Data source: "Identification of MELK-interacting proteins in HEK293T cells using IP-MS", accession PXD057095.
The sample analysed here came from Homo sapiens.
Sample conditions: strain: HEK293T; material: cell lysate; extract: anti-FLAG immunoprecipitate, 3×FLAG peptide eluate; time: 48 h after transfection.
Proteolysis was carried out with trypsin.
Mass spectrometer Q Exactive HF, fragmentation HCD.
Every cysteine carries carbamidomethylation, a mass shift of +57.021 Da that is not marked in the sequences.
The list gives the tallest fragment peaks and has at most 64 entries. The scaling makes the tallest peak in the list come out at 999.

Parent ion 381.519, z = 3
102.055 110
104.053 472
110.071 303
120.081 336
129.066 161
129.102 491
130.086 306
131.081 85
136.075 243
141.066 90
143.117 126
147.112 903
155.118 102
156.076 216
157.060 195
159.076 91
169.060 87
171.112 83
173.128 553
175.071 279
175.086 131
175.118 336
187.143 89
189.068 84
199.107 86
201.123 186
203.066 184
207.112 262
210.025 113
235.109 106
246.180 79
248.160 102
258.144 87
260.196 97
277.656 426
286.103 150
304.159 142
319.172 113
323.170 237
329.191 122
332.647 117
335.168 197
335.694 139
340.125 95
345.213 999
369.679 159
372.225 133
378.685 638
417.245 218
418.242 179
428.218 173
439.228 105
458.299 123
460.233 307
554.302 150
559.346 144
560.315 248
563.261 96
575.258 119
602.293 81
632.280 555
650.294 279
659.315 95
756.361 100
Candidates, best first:
1) EGTVSDHIER, probability 0.99
Mods: none | Theoretical neutral mass: 1141.5364 Da | Share of listed intensity explained: 24% | Bond coverage: 7 of 9 | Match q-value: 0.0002 | Protein match: Phosphorylase b kinase regulatory subunit beta (PHKB, Q93100) | Observed mass: 1141.535 Da | Order not fixed by the main ion series: E1-T3
Assigned peaks:
* 378.69 = y6^2+
* 277.66 = y4^2+
* 175.12 = y1
* 110.07 = Imm-H
* 417.25 = y3
* 335.17 = y5^2+
* 428.22 = y7^2+
* 369.68 = y6-18^2+
* 554.30 = y4
* 304.16 = y2
* 102.06 = a1
* 756.36 = y6
* 340.13 = int(SDH)
* 159.08 = a2
* 258.14 = int(GTV)
* 169.06 = b2-18